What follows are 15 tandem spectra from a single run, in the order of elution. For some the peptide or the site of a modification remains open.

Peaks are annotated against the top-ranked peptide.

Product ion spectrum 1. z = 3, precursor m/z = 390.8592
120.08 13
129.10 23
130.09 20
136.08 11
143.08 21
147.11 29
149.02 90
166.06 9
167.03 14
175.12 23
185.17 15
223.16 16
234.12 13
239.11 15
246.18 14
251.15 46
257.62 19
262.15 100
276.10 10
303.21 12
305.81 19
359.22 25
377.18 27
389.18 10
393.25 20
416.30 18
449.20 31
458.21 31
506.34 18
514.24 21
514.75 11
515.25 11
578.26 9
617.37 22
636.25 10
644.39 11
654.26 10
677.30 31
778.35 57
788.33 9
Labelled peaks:
175.12: y1 +R
262.15: y2 +S
377.18: y3 +D
514.24: y4 +H
257.62: y4++
677.30: y5 +Y
778.35: y6 +T
458.21: y7++ +H
305.81: y7+++
514.75: y8++ +L
143.08: b1 +(+43.01)-V
449.20: y7-H2O++
223.16: internal LH-CO
239.11: internal HT
251.15: internal LH
136.08: immonium Y
515.25: y8++ isotope
ID: (+43.01)-VLHTYHDSR - 99%
Theoretical neutral mass: 1169.5578 Da; Backbone bonds with an ion: 8 of 8; Order taken from the database: none

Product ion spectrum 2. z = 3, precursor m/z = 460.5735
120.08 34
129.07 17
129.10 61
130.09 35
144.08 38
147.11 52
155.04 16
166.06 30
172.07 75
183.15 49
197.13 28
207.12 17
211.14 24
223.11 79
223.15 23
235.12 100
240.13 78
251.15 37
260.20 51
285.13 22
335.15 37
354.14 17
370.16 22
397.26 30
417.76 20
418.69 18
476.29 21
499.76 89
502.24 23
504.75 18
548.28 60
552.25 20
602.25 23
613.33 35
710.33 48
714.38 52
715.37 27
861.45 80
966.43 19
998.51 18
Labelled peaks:
147.11: y1 +K
260.20: y2 +I
397.26: y3 +H
613.33: y5 +SE
714.38: y6 +T
861.45: y7 +F
998.51: y8 +H
499.76: y8++
548.28: y9++ +P
172.07: b1 +(+43.01)-Q
129.10: y1-H2O
130.09: y1-NH3
502.24: b4-NH3
966.43: b8-NH3
552.25: b9-NH3++
144.08: a1
183.15: internal LP-CO
207.12: internal PH-CO
211.14: internal LP
223.15: internal HI-CO
235.12: internal PH
251.15: internal HI
285.13: internal HF
354.14: internal SEH
120.08: immonium F
ID: (+43.01)-QLPHFTSEHIK - 99%
Theoretical neutral mass: 1378.6993 Da; Backbone bonds with an ion: 9 of 10; Order taken from the database: S7-E8

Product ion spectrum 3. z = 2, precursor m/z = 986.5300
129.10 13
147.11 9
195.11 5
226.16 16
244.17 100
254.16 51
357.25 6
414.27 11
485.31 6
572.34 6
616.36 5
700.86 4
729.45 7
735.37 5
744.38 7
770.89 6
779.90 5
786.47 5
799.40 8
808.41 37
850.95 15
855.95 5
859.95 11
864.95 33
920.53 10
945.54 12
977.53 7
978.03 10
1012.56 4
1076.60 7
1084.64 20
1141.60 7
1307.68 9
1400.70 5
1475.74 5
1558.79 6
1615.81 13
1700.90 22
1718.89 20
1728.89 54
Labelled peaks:
147.11: y1 +K
244.17: y2 +P
357.25: y3 +L
414.27: y4 +G
485.31: y5 +A
572.34: y6 +S
1718.89: y18
859.95: y18++
254.16: b2 +PR
616.36: b6
729.45: b7 +L
1012.56: b10 +GPE
1141.60: b11 +E
700.86: b14++ +TSA
744.38: b15++ +S
1558.79: b16 +A
779.90: b16++
1615.81: b17 +G
808.41: b17++
1728.89: b18 +L
864.95: b18++
129.10: y1-H2O
226.16: y2-H2O
1700.90: y18-H2O
850.95: y18-H2O++
735.37: b15-H2O++
770.89: b16-H2O++
799.40: b17-H2O++
855.95: b18-H2O++
977.53: precursor-H2O++
195.11: internal PP
978.03: precursor-H2O++ isotope
ID: PRPPPALGPEETSASAGLPK - 99%
Theoretical neutral mass: 1971.0425 Da; Backbone bonds with an ion: 11 of 19; Order taken from the database: P1-R2, P3-A6, G8-E10, T12-A14

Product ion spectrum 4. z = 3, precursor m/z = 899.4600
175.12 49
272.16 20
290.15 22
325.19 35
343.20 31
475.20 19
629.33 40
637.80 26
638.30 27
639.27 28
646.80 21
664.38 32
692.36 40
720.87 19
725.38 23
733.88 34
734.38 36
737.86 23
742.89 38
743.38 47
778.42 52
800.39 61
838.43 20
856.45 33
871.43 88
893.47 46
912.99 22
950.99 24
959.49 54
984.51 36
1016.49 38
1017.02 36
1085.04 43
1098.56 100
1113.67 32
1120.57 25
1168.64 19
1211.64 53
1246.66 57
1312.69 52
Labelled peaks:
175.12: y1 +R
290.15: y2 +D
629.33: y5 +PLE
800.39: y7 +GN
871.43: y8 +A
984.51: y9 +L
1098.56: y10 +N
1211.64: y11 +I
1312.69: y12 +T
725.38: y13++ +H
959.49: y18++
1085.04: y20++ +HN
1120.57: y21++ +A
272.16: b3 +LAS
343.20: b4 +A
664.38: b7 +LAH
778.42: b8 +N
1246.66: b13
692.36: b14++ +H
742.89: b15++ +T
856.45: b17++ +IN
912.99: b18++ +L
950.99: y18-NH3++
325.19: b4-H2O
733.88: b15-H2O++
893.47: precursor-NH3+++
734.38: b15-H2O++ isotope
743.38: b15++ isotope
ID: LASALAHNPNSGLHTINLAGNPLEDR with an M+1 precursor - 90%
Theoretical neutral mass: 2694.3838 Da; Backbone bonds with an ion: 16 of 25; Order taken from the database: L1-S3, P9-L13, G20-N21, P22-E24

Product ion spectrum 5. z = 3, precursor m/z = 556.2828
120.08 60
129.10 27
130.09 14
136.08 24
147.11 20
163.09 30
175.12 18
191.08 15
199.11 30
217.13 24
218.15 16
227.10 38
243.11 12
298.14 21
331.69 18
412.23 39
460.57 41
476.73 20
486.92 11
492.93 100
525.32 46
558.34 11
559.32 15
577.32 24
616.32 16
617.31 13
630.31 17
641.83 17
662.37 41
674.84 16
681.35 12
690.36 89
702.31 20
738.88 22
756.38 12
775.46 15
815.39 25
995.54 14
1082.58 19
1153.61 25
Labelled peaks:
147.11: y1 +K
218.15: y2 +A
412.23: y4 +GH
525.32: y5 +I
662.37: y6 +H
331.69: y6++
775.46: y7 +L
995.54: y9 +GY
1082.58: y10 +S
1153.61: y11 +A
577.32: y11++
641.83: y12++ +E
690.36: y13++ +P
460.57: y13+++
738.88: y14++ +P
492.93: y14+++
191.08: b1 +(+43.01)-F
129.10: y1-H2O
130.09: y1-NH3
681.35: y13-H2O++
163.09: a1
199.11: internal PE-CO
227.10: internal PE
298.14: internal PEA
120.08: immonium F
136.08: immonium Y
ID: (+43.01)-FPPEASGYLHIGHAK - 99%
Theoretical neutral mass: 1665.8263 Da; Backbone bonds with an ion: 12 of 14; Order taken from the database: G7-Y8, G12-H13

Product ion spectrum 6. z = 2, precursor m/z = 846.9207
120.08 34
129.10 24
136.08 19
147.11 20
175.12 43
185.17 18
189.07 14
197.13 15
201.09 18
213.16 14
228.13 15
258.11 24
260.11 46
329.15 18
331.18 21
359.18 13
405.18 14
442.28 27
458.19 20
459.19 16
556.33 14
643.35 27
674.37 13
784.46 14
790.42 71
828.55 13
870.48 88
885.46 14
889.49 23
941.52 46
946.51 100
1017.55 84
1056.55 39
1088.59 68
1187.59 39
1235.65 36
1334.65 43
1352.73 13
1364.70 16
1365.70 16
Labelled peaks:
175.12: y1 +R
442.28: y4 +PAV
556.33: y5 +N
643.35: y6 +S
790.42: y7 +F
889.49: y8 +V
946.51: y9 +G
1017.55: y10 +A
1088.59: y11 +A
1235.65: y12 +F
1364.70: y13 +E
201.09: b2 +AQ(+0.98)
329.15: b3 +Q
458.19: b4 +E
228.13: internal AGV
258.11: internal Q(+0.98)Q
405.18: internal QEF
120.08: immonium F
1365.70: y13 isotope
ID: AQ(+0.98)QEFAAGVFSNPAVR - 98%
Theoretical neutral mass: 1691.8267 Da; Backbone bonds with an ion: 12 of 15; Order taken from the database: A1-Q2, P13-V15

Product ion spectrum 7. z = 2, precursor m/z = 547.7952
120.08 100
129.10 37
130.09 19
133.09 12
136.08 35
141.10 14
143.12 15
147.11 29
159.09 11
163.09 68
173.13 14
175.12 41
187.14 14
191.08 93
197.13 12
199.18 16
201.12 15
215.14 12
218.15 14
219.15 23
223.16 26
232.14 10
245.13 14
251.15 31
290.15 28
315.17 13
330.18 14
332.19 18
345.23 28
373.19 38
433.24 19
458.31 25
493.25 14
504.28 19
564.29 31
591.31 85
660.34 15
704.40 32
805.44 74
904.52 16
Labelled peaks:
147.11: y1 +K
218.15: y2 +A
332.19: y3 +N
433.24: y4 +T
704.40: y7 +LSA
805.44: y8 +T
904.52: y9 +V
191.08: b1 +(+43.01)-F
290.15: b2 +V
504.28: b4 +TL
591.31: b5 +S
129.10: y1-H2O
130.09: y1-NH3
201.12: y2-NH3
315.17: y3-NH3
373.19: b3-H2O
163.09: a1
187.14: internal TL-CO
197.13: internal TL-H2O
215.14: internal TL
120.08: immonium F
ID: (+43.01)-FVTLSATNAK - 99%
Theoretical neutral mass: 1093.5768 Da; Backbone bonds with an ion: 9 of 9; Order taken from the database: none

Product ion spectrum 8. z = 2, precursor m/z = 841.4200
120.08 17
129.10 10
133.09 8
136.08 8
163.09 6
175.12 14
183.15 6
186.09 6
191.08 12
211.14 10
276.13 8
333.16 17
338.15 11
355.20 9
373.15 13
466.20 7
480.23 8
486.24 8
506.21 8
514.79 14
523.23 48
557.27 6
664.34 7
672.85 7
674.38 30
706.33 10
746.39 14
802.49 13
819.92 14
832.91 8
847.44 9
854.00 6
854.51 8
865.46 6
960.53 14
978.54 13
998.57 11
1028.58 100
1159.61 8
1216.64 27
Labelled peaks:
175.12: y1 +R
674.38: y6
802.49: y7 +K
1028.58: y9 +PE
514.79: y9++
1159.61: y10 +M
1216.64: y11 +G
672.85: y12++ +Q
746.39: y13++ +F
191.08: b1 +(+43.01)-F
338.15: b2 +F
523.23: b4 +QG
664.34: y12-NH3++
506.21: b4-NH3
163.09: a1
832.91: precursor-NH3++
186.09: internal QG
276.13: internal FQ
333.16: internal FQG
486.24: internal MPEK
120.08: immonium F
ID: (+43.01)-FFQGMPEKPTTTVR - 99%
Theoretical neutral mass: 1680.8294 Da; Backbone bonds with an ion: 8 of 13; Order taken from the database: P6-E7, P9-V13

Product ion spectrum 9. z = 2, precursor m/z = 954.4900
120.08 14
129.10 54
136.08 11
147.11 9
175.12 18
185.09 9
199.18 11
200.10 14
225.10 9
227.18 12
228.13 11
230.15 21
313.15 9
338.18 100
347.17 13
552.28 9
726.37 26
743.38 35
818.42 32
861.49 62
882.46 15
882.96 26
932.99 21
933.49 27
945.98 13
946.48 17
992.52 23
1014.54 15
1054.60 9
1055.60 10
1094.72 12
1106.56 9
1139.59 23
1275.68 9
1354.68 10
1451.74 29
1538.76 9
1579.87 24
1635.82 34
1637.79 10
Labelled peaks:
175.12: y1 +R
338.18: y2 +Y
552.28: y4 +VD
861.49: y7 +PLV
992.52: y8 +M
1139.59: y9 +F
1354.68: y11 +SQ
1451.74: y12 +P
726.37: y12++
1538.76: y13 +S
1635.82: y14 +P
818.42: y14++
882.46: y15++ +K
945.98: precursor-NH3++
185.09: internal PS
313.15: internal PSQ
120.08: immonium F
136.08: immonium Y
882.96: y15++ isotope
946.48: precursor-NH3++ isotope
ID: (+43.01)-TKPSPSQFMPLVVDYR - 99%
Theoretical neutral mass: 1906.9611 Da; Backbone bonds with an ion: 11 of 15; Order taken from the database: S6-Q7, P10-V12, V13-D14

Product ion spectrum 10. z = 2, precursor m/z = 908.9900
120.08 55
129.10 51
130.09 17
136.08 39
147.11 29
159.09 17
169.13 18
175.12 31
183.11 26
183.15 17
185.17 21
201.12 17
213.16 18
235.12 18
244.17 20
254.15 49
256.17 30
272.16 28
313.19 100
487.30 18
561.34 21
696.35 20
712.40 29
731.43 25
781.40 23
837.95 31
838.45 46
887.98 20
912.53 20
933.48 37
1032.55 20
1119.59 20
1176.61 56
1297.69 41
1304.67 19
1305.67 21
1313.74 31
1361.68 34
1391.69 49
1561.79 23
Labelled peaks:
147.11: y1 +K
244.17: y2 +P
487.30: y4 +SR
731.43: y6 +ML
933.48: y8 +SD
1032.55: y9 +V
1119.59: y10 +S
1176.61: y11 +G
1304.67: y12 +Q
1391.69: y13 +S
696.35: y13++
781.40: y15++ +GL
837.95: y16++ +L
256.17: b2 +(+43.01)-VL
313.19: b3 +G
129.10: y1-H2O
130.09: y1-NH3
183.11: internal LS-H2O
201.12: internal LS
838.45: y16++ isotope
1305.67: y12 isotope
ID: (+43.01)-VLGLSQGSVSDMLSRPK - 90%
Theoretical neutral mass: 1815.9513 Da; Backbone bonds with an ion: 13 of 16; Order taken from the database: S10-D11, M12-L13, S14-R15

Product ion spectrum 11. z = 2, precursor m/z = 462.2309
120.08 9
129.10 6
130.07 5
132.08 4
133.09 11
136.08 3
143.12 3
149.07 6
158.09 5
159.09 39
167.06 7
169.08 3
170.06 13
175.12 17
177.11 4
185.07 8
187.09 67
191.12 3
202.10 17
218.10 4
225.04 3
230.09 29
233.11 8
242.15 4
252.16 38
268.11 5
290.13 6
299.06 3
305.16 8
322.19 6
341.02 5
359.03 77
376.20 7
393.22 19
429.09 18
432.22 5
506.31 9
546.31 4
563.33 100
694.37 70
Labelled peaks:
175.12: y1 +R
322.19: y2 +F
393.22: y3 +A
506.31: y4 +I
563.33: y5 +G
694.37: y6 +M
230.09: b1 +(+43.01)-W
158.09: y1-NH3
305.16: y2-NH3
376.20: y3-NH3
202.10: a1
242.15: internal GIA
120.08: immonium F
159.09: immonium W
ID: (+43.01)-WMGIAFR - 99%
Theoretical neutral mass: 922.4483 Da; Backbone bonds with an ion: 6 of 6; Order taken from the database: none

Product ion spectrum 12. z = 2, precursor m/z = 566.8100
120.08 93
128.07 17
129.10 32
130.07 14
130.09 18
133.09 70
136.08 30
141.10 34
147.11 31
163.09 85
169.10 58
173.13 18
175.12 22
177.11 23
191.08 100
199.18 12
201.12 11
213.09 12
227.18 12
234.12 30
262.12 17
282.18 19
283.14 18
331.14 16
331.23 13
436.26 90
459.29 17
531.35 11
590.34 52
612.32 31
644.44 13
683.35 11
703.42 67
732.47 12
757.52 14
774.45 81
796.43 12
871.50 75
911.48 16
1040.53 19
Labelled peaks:
147.11: y1 +K
331.23: y3 +AL
459.29: y4 +Q
590.34: y5 +M
703.42: y6 +I
774.45: y7 +A
871.50: y8 +P
436.26: y8++
191.08: b1 +(+43.01)-F
262.12: b2 +A
129.10: y1-H2O
130.09: y1-NH3
163.09: a1
234.12: a2
141.10: internal AP-CO
169.10: internal AP
282.18: internal PAI
331.14: internal MQA
612.32: internal PAIMQA
120.08: immonium F
ID: (+43.01)-FAPAIMQALK - 99%
Theoretical neutral mass: 1131.6111 Da; Backbone bonds with an ion: 8 of 9; Order taken from the database: A8-L9

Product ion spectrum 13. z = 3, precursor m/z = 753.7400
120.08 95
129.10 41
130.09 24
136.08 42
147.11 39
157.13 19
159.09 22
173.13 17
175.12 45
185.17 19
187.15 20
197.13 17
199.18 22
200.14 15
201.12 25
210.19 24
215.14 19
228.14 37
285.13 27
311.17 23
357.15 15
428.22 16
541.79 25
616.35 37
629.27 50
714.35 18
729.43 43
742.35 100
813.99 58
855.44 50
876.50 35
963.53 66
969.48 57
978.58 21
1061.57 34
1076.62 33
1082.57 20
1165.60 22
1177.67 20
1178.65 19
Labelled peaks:
147.11: y1 +K
616.35: y5
729.43: y6 +L
876.50: y7 +F
963.53: y8 +S
1076.62: y9 +L
1177.67: y10 +T
1061.57: y18++
285.13: b2 +HF
629.27: b5 +SEQ
742.35: b6 +L
855.44: b7 +L
428.22: b7++
969.48: b8 +N
1082.57: b9 +L
541.79: b9++
129.10: y1-H2O
130.09: y1-NH3
1165.60: b10-H2O
714.35: a6
173.13: internal LS-CO
187.15: internal LT-CO
197.13: internal LT-H2O
200.14: internal LN-CO
201.12: internal LS
215.14: internal LT
228.14: internal LN
357.15: internal NNQ
120.08: immonium F
ID: HFSEQLLNLTLSFLNNQIK - 99%
Theoretical neutral mass: 2258.2059 Da; Backbone bonds with an ion: 13 of 18; Order taken from the database: S3-Q5, N15-I18

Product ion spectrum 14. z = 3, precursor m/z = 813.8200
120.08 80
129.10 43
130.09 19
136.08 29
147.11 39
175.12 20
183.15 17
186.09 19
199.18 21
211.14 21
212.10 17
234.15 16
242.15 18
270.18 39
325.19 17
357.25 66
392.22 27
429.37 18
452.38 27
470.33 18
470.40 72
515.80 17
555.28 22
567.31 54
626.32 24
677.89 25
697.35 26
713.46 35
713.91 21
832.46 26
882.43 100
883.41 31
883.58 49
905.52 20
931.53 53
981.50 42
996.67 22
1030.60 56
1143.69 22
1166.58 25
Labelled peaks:
147.11: y1 +K
357.25: y3 +PL
470.33: y4 +L
713.46: y7 +GSV
567.31: b6
832.46: b9 +PPA
931.53: b10 +V
1030.60: b11 +V
1143.69: b12 +L
129.10: y1-H2O
130.09: y1-NH3
242.15: internal ALG
270.18: internal AVV
ID: PGLLGEPPAVVLQTALGIGSVLPLK - 90%
Theoretical neutral mass: 2438.4512 Da; Backbone bonds with an ion: 9 of 24; Order taken from the database: P1-E6, P7-A9, Q13-I18, G19-V21, P23-L24

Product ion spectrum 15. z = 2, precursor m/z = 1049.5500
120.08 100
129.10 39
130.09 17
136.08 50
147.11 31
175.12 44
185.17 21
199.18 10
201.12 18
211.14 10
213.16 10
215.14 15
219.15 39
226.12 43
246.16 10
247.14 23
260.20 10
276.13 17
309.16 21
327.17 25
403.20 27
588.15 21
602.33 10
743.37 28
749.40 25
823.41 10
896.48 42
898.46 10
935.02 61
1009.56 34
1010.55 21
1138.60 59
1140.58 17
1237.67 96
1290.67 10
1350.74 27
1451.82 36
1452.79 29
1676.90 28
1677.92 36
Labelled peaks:
175.12: y1 +R
246.16: y2 +A
602.33: y5 +QEV
749.40: y6 +F
896.48: y7 +F
1009.56: y8 +L
1138.60: y9 +E
1237.67: y10 +V
1350.74: y11 +I
1451.82: y12 +T
1676.90: y14 +PQ
247.14: b2 +FV
403.20: b4-H2O
219.15: a2
185.17: internal IV-CO
213.16: internal IV
226.12: internal PQ
276.13: internal FQ
309.16: internal PQT-H2O
327.17: internal PQT
120.08: immonium F
ID: FVSSPQTIVELFFQEVAR with an M+1 precursor - 75% or FVSSPQ(+0.98)TIVELFFQEVAR - 10%

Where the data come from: Sample from Homo sapiens. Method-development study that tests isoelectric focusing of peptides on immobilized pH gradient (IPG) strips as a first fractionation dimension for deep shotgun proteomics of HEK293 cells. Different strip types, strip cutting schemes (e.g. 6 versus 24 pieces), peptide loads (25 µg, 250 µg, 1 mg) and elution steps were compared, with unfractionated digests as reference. Proteolysis: trypsin. Fragmentation = HCD.